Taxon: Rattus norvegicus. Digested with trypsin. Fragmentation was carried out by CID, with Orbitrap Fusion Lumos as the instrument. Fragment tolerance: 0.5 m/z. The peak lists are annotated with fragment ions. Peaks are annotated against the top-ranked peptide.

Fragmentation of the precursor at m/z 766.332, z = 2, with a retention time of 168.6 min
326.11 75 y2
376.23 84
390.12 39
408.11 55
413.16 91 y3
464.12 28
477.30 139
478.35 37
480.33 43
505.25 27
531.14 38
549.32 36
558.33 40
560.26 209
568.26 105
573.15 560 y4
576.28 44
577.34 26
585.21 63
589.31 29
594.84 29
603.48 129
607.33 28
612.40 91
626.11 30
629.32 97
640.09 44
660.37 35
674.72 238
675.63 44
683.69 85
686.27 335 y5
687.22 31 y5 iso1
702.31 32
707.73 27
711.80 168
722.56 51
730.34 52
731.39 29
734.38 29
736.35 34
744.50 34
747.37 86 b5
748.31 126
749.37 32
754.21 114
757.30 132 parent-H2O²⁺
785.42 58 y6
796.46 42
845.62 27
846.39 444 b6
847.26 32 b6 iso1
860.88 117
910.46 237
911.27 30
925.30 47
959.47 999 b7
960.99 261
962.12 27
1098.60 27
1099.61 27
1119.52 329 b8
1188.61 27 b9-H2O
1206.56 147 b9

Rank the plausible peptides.
[TMT6plex]-DTGDEVIC[Carbamidomethyl]SC[Carbamidomethyl]F, 99%

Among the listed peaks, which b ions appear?
b5, b6, b7, b8 and b9.